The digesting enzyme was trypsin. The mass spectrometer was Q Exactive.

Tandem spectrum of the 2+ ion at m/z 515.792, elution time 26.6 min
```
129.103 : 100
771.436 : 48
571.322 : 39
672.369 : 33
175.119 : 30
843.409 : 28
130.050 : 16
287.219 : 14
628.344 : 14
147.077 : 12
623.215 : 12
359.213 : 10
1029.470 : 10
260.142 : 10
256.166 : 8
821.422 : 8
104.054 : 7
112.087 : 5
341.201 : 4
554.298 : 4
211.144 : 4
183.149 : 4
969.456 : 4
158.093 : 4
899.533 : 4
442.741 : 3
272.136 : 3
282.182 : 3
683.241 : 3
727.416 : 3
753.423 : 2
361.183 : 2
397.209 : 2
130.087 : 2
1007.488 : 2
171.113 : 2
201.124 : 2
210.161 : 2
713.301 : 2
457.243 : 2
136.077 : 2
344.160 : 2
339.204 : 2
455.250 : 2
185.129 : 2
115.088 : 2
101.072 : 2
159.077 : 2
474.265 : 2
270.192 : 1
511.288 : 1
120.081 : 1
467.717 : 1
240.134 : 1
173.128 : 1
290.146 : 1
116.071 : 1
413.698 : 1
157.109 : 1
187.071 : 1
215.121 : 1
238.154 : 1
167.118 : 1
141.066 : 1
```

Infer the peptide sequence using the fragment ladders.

A precursor at m/z 515.792 with charge 2+ means a neutral mass of 1029.569 Da.

The y ladder begins at 19.018 (water plus a proton) and is read from the C-terminus:
y1 175.119: +156.101 = R
y2 290.146: +115.027 = D
y3 361.183: +71.037 = A
y4 474.265: +113.082 = L/I
y5 571.322: +97.057 = P
y6 672.369: +101.047 = T
y7 771.436: +99.067 = V
y8 899.533: +128.097 = K
From the last y ion to the whole peptide (MH+): 131.04 = M

b ladder as read from the N-terminus, with a proton (1.007) as the base:
b2 260.142: +259.135 = a gap (could be K + M, in either order)
b3 359.213: +99.071 = V

The peptide MKVTPLADR is the match, with a theoretical mass of 1029.564 Da. These steps cannot tell L from I.

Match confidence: firm, 99%
Peak assignments: 175.119: y1 +R, 290.146: y2 +D, 361.183: y3 +A, 474.265: y4 +L, 571.322: y5 +P, 672.369: y6 +T, 771.436: y7 +V, 899.533: y8 +K, 260.142: b2 +MK, 359.213: b3 +V, 157.109: y1-H2O, 158.093: y1-NH3, 272.136: y2-H2O, 344.160: y3-NH3, 457.243: y4-NH3, 554.298: y5-NH3, 753.423: y7-H2O, 341.201: b3-H2O, 159.077: AD-CO internal, 173.128: VT-CO internal, 183.149: PL-CO internal, 185.129: LA internal, 187.071: AD internal, 201.124: VT internal, 211.144: PL internal, 282.182: PLA internal, 397.209: PLAD internal, 104.054: imm(M), 112.087: imm(R-NH3)